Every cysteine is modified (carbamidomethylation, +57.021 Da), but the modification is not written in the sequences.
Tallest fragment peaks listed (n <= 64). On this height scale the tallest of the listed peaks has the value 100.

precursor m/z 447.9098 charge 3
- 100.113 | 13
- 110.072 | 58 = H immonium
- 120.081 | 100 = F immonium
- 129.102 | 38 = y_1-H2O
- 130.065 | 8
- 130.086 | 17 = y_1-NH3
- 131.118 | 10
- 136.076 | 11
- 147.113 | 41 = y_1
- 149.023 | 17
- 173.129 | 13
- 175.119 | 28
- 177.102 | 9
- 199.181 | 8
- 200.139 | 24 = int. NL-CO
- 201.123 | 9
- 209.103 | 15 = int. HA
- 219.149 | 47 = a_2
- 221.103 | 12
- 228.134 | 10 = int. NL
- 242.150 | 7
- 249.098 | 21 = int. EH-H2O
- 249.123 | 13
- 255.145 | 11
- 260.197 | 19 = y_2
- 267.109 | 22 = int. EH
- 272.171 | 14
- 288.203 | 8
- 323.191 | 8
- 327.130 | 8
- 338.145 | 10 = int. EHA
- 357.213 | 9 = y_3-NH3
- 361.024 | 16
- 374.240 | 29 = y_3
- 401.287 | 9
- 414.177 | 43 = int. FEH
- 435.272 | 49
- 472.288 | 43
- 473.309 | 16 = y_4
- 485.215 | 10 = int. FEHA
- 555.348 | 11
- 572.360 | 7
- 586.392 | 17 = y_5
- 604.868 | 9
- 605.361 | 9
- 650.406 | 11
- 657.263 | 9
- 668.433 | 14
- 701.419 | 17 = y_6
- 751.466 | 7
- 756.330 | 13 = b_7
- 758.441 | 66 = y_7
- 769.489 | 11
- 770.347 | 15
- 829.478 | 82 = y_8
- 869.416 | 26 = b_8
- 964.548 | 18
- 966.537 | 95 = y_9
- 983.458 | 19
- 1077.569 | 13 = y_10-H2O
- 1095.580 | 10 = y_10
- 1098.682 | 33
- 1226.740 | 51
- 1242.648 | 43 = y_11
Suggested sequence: VFEHAGDLVNLK 0.99
Elemental formula: C61H96N16O18 | Calculated mass: 1340.7089 Da | Error: -1.0 ppm | Matched intensity: 62% | Backbone bonds with an ion: 11 of 11 | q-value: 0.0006 | Order not fixed by the main ion series: none

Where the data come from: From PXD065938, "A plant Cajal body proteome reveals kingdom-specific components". Sample source (organism): Nicotiana benthamiana. Formaldehyde-fixed leaves; FANS then FAPS of CoilinA-GFP particles, ultracentrifugation; or TurboID biotin labelling with streptavidin enrichment. SDS-PAGE in-gel digestion, C18 StageTips; nanoLC-MS/MS on Exploris 480 (top20 HCD) or Q Exactive HF (top7). Experimental condition: material: leaf; extract: streptavidin-enriched biotinylated proteins; treatment: biotin labelling; method: Q Exactive HF, top7; pooled peak list. Protease used: trypsin. Where isotope peaks gave a fragment's charge, it was converted to its singly charged m/z.